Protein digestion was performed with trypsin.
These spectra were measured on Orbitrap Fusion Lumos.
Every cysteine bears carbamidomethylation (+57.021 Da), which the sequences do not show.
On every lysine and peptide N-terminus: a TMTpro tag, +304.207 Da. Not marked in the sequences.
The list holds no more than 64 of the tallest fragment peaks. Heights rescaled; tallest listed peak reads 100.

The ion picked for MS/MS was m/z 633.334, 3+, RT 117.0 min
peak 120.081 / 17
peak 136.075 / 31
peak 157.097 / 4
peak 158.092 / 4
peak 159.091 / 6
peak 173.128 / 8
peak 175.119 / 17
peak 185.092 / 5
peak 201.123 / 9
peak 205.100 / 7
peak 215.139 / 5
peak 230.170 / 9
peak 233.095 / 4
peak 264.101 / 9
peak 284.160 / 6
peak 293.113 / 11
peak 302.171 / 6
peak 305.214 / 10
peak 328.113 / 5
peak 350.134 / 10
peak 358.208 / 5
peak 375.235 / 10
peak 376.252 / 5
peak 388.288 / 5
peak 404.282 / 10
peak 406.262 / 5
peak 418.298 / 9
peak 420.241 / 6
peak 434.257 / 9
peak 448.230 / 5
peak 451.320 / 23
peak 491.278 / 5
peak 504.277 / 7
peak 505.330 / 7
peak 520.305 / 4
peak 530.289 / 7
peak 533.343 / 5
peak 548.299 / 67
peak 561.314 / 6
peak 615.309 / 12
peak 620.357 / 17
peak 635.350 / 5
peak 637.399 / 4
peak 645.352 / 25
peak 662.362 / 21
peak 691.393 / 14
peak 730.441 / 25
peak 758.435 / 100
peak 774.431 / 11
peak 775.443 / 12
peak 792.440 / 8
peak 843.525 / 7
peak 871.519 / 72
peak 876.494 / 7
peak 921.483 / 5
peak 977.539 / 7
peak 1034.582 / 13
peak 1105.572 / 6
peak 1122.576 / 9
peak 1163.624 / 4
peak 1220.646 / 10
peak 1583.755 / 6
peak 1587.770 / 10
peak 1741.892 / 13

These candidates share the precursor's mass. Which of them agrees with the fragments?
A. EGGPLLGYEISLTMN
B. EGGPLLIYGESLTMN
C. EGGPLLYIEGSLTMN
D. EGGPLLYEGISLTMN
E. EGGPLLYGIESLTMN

Which one? D, EGGPLLYEGISLTMN. How many b and y ions match? 8 for A, 7 for B, 8 for C, 10 for D and 8 for E.

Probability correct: 99%
Marked peaks:
y2: 264.101
b1: 434.257
b2: 491.278
b3: 548.299
b4: 645.352
b5: 758.435
b6: 871.519
b7: 1034.582
b8: 1163.624
b9: 1220.646
b3-H2O: 530.289
a1: 406.262
a3: 520.305
a5: 730.441
a6: 843.525
internal IS-CO: 173.128
internal IS: 201.123
internal TM-CO: 205.100
internal LT: 215.139
internal TM: 233.095
internal SLT-H2O: 284.160
internal YE: 293.113
internal SLT: 302.171
internal YEG: 350.134
Y immonium: 136.075
cleaved tag: 305.214